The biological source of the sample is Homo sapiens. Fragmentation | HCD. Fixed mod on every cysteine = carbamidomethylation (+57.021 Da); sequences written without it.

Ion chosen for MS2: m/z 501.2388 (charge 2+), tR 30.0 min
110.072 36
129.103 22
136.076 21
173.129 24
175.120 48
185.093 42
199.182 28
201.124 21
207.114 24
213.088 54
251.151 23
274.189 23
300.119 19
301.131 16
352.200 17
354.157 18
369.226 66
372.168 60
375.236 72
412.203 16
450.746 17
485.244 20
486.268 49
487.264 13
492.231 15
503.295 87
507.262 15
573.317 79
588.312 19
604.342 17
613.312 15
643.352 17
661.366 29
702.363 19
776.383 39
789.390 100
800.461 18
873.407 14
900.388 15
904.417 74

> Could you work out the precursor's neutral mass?
From (m/z − 1.00728) × 2 we get 1000.463 Da.

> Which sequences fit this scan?
PDSEGFPPR (prob. 99%)

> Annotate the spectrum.
175.120 y(1), 369.226 y(3), 573.317 y(5), 702.363 y(6), 789.390 y(7), 904.417 y(8), 213.088 b(2), 300.119 b(3), 352.200 y(3)-NH3, 185.093 a(2), 492.231 prec-H2O++

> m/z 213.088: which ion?
Peak m/z 213.088 -> b(2): the first 2 residues (PD), charge 1+.

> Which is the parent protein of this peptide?
Amphoterin-induced protein 3 (AMIGO3, Q86WK7), residues 21 to 29.

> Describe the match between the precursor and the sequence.
A theoretical m/z of 501.2380 puts the error at +1.6 ppm.